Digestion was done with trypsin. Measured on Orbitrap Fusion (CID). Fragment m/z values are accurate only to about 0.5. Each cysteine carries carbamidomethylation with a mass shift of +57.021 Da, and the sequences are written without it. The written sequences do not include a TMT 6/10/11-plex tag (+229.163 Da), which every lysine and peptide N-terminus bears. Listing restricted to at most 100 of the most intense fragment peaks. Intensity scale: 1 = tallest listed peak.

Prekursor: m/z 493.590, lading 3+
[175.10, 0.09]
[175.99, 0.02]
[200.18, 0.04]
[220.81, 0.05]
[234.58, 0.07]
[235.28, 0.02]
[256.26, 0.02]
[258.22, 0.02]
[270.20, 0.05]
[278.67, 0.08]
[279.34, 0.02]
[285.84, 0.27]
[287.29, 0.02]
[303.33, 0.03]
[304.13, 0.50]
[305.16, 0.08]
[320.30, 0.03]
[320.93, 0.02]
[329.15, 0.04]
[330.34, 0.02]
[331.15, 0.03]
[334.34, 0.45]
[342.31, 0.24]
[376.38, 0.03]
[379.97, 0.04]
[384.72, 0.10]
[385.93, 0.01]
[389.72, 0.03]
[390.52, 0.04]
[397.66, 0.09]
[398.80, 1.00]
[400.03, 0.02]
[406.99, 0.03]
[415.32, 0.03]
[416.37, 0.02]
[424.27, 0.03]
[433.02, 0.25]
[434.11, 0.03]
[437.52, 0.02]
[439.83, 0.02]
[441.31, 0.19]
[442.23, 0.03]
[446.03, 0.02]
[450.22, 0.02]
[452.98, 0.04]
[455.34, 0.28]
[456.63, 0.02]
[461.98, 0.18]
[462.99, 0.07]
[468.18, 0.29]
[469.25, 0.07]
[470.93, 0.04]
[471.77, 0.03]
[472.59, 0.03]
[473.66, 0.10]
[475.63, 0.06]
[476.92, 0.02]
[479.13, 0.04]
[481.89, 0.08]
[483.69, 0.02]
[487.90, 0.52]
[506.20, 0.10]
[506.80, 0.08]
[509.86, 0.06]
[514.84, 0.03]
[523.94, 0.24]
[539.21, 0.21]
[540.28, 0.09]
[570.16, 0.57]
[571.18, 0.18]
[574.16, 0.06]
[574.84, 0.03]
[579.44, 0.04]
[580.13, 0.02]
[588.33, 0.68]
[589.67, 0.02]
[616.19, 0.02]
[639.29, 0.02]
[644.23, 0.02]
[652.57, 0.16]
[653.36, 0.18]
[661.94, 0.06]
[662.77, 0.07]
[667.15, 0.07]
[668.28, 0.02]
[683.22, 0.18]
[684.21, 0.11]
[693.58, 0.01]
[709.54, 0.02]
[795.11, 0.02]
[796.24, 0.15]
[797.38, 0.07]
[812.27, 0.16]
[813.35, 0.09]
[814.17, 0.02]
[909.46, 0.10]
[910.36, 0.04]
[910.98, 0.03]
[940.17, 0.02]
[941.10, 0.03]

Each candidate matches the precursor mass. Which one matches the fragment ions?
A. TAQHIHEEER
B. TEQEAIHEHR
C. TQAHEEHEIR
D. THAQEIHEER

The answer is D.

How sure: confident
Peak assignments: {"y1": 175.10, "y2": 304.13, "b1": 331.15, "b4 2+": 334.34, "y5 2+": 342.31, "y6-H2O 2+": 397.66, "b5 2+": 398.80, "y3": 433.02, "y3 13C": 434.11, "b6 2+": 455.34, "b2": 468.18, "b2 13C": 469.25, "y8 2+": 506.20, "b7 2+": 523.94, "b3": 539.21, "b3 13C": 540.28, "y4": 570.16, "y4 13C": 571.18, "y9 2+": 574.84, "b8 2+": 588.33, "b9 2+": 652.57, "y5": 683.22, "b5": 796.24, "b5 13C": 797.38, "y6": 812.27, "y6 13C": 813.35, "b6": 909.46, "b6 13C": 910.36}